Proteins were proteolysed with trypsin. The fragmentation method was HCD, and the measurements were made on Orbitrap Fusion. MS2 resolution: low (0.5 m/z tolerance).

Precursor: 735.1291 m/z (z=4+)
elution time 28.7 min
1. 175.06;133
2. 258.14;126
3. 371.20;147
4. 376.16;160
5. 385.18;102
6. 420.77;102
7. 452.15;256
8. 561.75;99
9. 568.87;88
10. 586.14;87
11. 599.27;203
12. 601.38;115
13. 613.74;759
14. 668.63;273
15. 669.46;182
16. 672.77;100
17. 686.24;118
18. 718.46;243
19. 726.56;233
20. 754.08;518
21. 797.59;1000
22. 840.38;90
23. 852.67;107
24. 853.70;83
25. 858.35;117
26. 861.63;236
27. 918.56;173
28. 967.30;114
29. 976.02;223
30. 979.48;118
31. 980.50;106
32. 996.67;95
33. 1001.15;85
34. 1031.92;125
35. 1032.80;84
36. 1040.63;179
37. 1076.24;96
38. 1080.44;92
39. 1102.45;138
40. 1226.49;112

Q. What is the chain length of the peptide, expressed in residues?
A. 26 amino acid residues.

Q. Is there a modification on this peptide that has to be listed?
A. No reportable modification.

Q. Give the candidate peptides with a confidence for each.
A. HSQVFSTAEDNQSAVTIHVLQGERKR [99%]

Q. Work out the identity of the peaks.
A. 175.06 y1 | 561.75 y9++ | 718.46 y12++ | 754.08 y13++ | 797.59 y14++ | 861.63 y15++ | 918.56 y16++ | 976.02 y17++ | 1040.63 y18++ | 1076.24 y19++ | 452.15 b4 | 599.27 b5 | 686.24 b6 | 858.35 b8 | 1102.45 b10 | 672.77 b12++ | 852.67 y15-H2O++ | 840.38 b8-H2O

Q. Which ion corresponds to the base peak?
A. The m/z 797.59 peak is y14++, meaning the last 14 residues (SAVTIHVLQGERKR), charge 2+.

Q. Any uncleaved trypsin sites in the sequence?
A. n = 2; after R24 and K25.